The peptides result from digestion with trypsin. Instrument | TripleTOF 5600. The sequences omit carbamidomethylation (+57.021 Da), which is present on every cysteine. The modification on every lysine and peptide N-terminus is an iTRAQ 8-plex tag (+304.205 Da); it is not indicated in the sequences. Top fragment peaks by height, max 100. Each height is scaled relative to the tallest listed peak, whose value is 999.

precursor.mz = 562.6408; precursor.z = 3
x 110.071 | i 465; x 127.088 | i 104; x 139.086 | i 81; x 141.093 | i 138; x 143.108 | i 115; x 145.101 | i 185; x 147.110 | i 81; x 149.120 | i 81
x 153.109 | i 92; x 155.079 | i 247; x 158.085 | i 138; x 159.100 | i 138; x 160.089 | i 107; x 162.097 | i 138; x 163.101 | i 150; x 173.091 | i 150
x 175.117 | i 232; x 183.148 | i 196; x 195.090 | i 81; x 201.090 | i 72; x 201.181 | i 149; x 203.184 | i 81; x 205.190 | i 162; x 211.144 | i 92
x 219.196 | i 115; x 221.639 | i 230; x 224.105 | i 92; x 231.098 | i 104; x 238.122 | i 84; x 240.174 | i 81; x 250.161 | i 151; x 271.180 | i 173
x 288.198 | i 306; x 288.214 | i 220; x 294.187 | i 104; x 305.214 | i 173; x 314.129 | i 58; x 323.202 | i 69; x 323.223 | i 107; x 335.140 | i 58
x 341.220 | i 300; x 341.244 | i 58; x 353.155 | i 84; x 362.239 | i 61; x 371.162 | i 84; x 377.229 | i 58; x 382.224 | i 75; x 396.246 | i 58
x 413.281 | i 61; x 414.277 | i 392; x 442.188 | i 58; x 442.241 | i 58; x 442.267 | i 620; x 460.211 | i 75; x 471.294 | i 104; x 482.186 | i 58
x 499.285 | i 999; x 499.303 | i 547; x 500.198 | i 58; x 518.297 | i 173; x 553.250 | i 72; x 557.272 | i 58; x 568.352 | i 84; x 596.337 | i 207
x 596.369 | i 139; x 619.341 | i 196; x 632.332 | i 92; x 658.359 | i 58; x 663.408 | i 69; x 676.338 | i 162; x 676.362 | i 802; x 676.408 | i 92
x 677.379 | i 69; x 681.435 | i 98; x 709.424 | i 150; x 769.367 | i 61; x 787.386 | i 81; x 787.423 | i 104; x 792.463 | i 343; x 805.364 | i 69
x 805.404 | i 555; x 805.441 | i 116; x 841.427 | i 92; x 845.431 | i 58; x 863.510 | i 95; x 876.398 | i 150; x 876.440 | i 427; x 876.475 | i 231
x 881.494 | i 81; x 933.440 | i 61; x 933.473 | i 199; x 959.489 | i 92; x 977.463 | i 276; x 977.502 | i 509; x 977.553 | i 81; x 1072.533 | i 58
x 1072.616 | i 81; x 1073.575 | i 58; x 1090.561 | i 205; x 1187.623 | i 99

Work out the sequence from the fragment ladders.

Given a precursor m/z of 562.6408 and a charge of 3+, the neutral mass equals 1684.901 Da.

y ladder from the C-terminus, baseline water + proton = 19.018:
y1 175.117: +156.099 = R
y2 288.198: +113.081 = L/I
y4 518.297: +230.099 = a gap consistent with E + T, or M + V
y5 619.341: +101.044 = T
y6 676.362: +57.021 = G
y7 805.404: +129.042 = E
y8 876.440: +71.036 = A
y9 977.502: +101.062 = T
y11 1187.623: +210.121 = a gap consistent with L/I + P
The whole peptide (MH+) lies 498.28 above the last y ion, matching a gap consistent with G + H, after taking off the terminal +304.21

b-ion ladder, read starting at the N-terminus, from a single proton (1.007):
b1 442.267: +441.260 = H with the terminal +304.21
b2 499.285: +57.018 = G
b3 596.337: +97.052 = P
b4 709.424: +113.087 = L/I

From these steps alone: HGPLTAEGT<230.099>LR. Leu and Ile weigh the same, so both are written L.

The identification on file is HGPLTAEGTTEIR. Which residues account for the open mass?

- TE: calculated 230.090, observed 230.099
The whole peptide comes to 1684.905 Da, against 1684.901 measured.

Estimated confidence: 99%
Peaks accounted for: y1 = 175.117 | y2 = 288.198 | y4 = 518.297 | y5 = 619.341 | y6 = 676.362 | y7 = 805.404 | y8 = 876.440 | y9 = 977.502 | y10 = 1090.561 | y11 = 1187.623 | b1 = 442.267 | b1^2 = 221.639 | b2 = 499.285 | b3 = 596.337 | b4 = 709.424 | y2-17 = 271.180 | y6-18 = 658.359 | y7-18 = 787.386 | y9-18 = 959.489 | b5-18 = 792.463 | b6-18 = 863.510 | a1 = 414.277 | a2 = 471.294 | a3 = 568.352 | a4 = 681.435 | int GP-28 = 127.088 | int GP = 155.079 | int TA = 173.091 | int PL-28 = 183.148 | int PL = 211.144 | int TE = 231.098 | imm(H) = 110.071 | whole tag = 305.214